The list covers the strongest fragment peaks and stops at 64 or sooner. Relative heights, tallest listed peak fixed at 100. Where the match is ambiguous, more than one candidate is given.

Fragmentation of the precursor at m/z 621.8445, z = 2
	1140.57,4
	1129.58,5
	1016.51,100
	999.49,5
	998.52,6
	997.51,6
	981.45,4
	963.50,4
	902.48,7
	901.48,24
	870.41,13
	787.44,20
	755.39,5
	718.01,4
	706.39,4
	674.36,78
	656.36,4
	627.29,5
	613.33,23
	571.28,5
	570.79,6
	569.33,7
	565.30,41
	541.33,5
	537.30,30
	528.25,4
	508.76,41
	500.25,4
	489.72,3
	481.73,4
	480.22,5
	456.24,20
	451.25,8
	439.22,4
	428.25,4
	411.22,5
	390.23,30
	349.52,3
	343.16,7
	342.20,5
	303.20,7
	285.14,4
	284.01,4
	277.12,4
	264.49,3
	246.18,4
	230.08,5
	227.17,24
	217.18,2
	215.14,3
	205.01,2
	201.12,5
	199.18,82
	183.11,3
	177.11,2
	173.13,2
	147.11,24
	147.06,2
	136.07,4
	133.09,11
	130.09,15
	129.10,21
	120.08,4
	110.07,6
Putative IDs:
1) LLDNIHFSGVK - almost certain
Mass error: -1.9 ppm; Share of listed intensity explained: 83%; Protein match: Interleukin-1 receptor type 1 (IL1R1, P14778); Protein's organism: Homo sapiens; Order not shown by the fragments: none
Explained peaks: 147.11 y1+ | 246.18 y2+ | 303.20 y3+ | 390.23 y4+ | 537.30 y5+ | 674.36 y6+ | 787.44 y7+ | 901.48 y8+ | 451.25 y8++ | 1016.51 y9+ | 508.76 y9++ | 565.30 y10++ | 227.17 b2+ | 342.20 b3+ | 456.24 b4+ | 569.33 b5+ | 706.39 b6+ | 997.51 b9+ | 129.10 y1-H2O+ | 130.09 y1-NH3+ | 999.49 y9-NH3+ | 439.22 b4-NH3+ | 199.18 a2+ | 428.25 a4+ | 541.33 a5+ | 613.33 precursor-NH3++ | 230.08 internal-DN | 285.14 internal-HF | 343.16 internal-LDN | 480.22 internal-DNIH | 110.07 immonium H | 120.08 immonium F | 998.52 b9+ isotope

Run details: Organism: Homo sapiens. Fragmentation | HCD.